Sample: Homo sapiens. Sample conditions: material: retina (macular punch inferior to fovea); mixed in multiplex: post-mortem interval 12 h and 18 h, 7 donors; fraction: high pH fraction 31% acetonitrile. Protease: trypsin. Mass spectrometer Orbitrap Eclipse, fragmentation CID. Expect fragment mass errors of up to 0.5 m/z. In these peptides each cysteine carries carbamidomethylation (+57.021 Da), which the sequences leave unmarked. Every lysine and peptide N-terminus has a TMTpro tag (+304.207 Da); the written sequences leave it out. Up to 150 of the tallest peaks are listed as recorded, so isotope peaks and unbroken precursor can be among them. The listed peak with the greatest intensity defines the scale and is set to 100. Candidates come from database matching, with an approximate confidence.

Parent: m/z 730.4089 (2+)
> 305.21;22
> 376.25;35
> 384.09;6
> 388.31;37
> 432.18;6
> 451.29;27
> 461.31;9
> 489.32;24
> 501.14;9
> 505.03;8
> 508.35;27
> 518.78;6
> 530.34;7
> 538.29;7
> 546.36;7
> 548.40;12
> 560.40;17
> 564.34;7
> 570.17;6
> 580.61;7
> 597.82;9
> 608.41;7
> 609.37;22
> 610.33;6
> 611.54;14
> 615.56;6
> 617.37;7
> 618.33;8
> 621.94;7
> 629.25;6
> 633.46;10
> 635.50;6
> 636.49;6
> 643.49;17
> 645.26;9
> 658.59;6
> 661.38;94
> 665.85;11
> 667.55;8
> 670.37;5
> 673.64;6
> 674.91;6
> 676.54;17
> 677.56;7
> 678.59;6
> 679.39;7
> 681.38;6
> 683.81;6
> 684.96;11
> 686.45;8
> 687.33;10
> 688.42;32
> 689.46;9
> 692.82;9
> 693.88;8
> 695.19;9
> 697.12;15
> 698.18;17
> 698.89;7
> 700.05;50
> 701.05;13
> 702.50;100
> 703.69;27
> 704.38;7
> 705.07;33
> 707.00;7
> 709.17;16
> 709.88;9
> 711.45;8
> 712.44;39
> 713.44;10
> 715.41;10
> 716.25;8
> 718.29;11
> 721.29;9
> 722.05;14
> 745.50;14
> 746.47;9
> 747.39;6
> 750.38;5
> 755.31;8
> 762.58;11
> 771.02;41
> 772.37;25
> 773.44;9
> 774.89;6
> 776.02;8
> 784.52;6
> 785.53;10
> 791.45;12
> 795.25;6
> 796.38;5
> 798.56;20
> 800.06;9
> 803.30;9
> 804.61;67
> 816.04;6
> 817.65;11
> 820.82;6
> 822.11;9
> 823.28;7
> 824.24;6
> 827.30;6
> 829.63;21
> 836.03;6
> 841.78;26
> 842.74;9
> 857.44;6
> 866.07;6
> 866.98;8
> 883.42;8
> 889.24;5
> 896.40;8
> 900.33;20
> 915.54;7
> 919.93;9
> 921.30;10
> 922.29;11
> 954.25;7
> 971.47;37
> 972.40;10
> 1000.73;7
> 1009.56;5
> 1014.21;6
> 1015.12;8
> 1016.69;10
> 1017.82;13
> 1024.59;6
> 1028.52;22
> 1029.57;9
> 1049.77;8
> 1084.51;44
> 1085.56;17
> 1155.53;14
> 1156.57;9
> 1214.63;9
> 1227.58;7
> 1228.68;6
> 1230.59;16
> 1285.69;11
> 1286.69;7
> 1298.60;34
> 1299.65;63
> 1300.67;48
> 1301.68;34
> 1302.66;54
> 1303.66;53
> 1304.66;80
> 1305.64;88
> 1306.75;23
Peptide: ALAQGPWWAR 0.90
PTMs: only the fixed ones | Molecular formula: C63[13C]7H103N17[15N]2O15 | Calculated monoisotopic mass: 1458.8057 Da | Mass error: -1.7 ppm | Bonds covered: 9 of 9 | From protein: 1-phosphatidylinositol 4,5-bisphosphate phosphodiesterase delta-1 (PLCD1, P51178) | Protein positions: 619-628 | Species: Homo sapiens
Annotated peaks:
ion	m/z
b_1	376.25
y_3	432.18
a_2	461.31
b_2	489.32
b_3	560.40
y_4	618.33
b_4-H2O	670.37
b_4	688.42
b_4 M+1	689.46
y_5	715.41
b_5	745.50
y_6-NH3	755.31
y_6	772.37
y_6 M+1	773.44
y_7-NH3	883.42
y_7	900.33
y_8	971.47
y_8 M+1	972.40
b_7	1028.52
b_7 M+1	1029.57
y_9	1084.51
y_9 M+1	1085.56
b_8	1214.63
b_9	1285.69
b_9 M+1	1286.69